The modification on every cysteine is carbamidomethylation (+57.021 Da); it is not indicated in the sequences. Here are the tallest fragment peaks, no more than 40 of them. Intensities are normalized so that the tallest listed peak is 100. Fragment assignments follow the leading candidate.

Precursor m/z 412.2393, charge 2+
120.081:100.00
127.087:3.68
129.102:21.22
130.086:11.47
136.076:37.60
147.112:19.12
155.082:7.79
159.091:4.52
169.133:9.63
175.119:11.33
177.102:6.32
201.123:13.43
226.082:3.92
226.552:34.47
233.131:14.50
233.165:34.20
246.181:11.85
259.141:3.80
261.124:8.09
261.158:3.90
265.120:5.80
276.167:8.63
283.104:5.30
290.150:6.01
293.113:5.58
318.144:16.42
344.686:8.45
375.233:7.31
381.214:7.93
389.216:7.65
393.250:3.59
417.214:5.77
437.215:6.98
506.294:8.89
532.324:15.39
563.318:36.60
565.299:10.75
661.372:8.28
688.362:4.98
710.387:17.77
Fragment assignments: y1 +K (147.112), y2 +V (246.181), y4 +PY (506.294), y5 +G (563.318), y6 +F (710.387), b2 +LF (261.158), y1-H2O (129.102), y1-NH3 (130.086), a2 (233.165), internal GP-CO (127.087), internal GP (155.082), internal PY (261.124), internal GPY (318.144), internal GPYV (417.214), immonium F (120.081), immonium Y (136.076)
Proposed sequence: LFGPYVK
P(correct): 0.98
Mods: none
Elemental formula: C42H62N8O9
Theoretical neutral mass: 822.4640 Da
Bonds covered: 5 of 6
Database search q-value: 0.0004
From protein: N-acetyltransferase (CBS1_05505, A0ABX5QS56)
Position in protein: 30-36
Observed mass: 822.464 Da
Termini: one end was not made by the enzyme

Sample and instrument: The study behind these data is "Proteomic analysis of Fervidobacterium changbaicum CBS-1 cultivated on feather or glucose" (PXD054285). Source species: Fervidobacterium changbaicum. Experimental condition: strain: CBS-1; genome: CP026721. Digestion of the proteins employed trypsin. Spectra were acquired on Orbitrap Exploris 480.